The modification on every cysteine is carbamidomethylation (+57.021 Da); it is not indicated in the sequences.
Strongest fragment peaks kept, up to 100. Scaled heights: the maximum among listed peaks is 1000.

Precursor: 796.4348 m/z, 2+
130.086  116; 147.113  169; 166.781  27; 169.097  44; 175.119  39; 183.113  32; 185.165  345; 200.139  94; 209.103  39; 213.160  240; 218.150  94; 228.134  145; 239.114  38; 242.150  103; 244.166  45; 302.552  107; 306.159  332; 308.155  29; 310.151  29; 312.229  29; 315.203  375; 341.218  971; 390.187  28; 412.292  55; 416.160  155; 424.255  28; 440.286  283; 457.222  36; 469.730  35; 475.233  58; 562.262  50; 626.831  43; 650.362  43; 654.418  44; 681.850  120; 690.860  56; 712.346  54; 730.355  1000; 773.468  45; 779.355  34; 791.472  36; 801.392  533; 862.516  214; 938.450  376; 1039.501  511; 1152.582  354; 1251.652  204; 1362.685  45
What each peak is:
mz,ion
147.113,y1 +K
218.150,y2 +A
315.203,y3 +P
475.233,y4 +C
562.262,y5 +S
730.355,y7 +PA
801.392,y8 +A
938.450,y9 +H
469.730,y9++
1039.501,y10 +T
1152.582,y11 +I
1251.652,y12 +V
213.160,b2 +VI
341.218,b3 +Q
440.286,b4 +V
654.418,b6 +IT
791.472,b7 +H
862.516,b8 +A
130.086,y1-NH3
200.139,y2-H2O
457.222,y4-H2O
712.346,y7-H2O
1362.685,y13-NH3
681.850,y13-NH3++
773.468,b7-H2O
185.165,a2
412.292,a4
169.097,AP internal
209.103,HA internal
228.134,QV internal
239.114,TH internal
242.150,IQ internal
310.151,THA internal
416.160,PASC internal
First choice: VIQVITHAPASCPAK - near certain, 99%
PTMs: only the fixed ones
Chemical formula: C70H118N20O20S
Monoisotopic mass: 1590.8552 Da
Precursor mass error: -0.1 ppm
Explained intensity: 89%
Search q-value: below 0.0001

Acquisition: The sample was taken from Cajanus cajan. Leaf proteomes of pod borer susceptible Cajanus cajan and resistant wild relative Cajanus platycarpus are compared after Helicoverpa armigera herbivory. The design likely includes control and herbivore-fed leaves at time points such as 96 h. Conditions of this sample: material: leaf. Peptides were generated by digestion with trypsin. Instrument used: Q Exactive HF.